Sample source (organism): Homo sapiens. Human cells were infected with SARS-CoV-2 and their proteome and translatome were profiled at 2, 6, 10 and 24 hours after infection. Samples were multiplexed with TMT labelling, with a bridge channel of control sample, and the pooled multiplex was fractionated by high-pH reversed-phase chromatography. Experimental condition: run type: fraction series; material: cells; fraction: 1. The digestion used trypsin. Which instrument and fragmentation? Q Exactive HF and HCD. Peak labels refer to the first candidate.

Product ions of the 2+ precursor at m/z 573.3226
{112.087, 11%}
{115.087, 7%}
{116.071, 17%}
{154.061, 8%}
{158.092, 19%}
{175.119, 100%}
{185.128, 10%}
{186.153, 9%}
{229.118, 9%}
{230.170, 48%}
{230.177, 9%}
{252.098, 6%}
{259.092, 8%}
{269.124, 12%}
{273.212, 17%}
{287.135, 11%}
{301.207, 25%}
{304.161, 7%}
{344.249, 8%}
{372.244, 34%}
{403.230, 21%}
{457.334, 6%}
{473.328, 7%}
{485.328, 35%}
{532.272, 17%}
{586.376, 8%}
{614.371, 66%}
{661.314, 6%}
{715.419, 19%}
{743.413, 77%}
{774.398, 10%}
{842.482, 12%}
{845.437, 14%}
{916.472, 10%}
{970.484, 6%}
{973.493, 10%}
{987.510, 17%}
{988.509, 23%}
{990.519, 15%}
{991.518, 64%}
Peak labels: 175.12 = y1; 304.16 = y2; 403.23 = y3; 532.27 = y4; 661.31 = y5; 774.40 = y6; 845.44 = y7; 301.21 = b1; 372.24 = b2; 485.33 = b3; 614.37 = b4; 743.41 = b5; 842.48 = b6; 158.09 = y1-NH3; 287.14 = y2-NH3; 273.21 = a1; 344.25 = a2; 457.33 = a3; 586.38 = a4; 715.42 = a5; 185.13 = internal AL; 229.12 = internal EV; 259.09 = internal EE; 112.09 = immonium R-NH3; 230.17 = cleaved tag
Peptide candidates:
1. (+229.16)-AALEEVER: 0.99
Molecular formula: C46[13C]4H85N12[15N]O17
Calculated monoisotopic mass: 1144.6291 Da
Error: +1.4 ppm
Explained intensity: 73%
Backbone bonds with an ion: 7 of 7
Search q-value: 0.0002
Protein: Plectin (PLEC, Q15149)
Protein's organism: Homo sapiens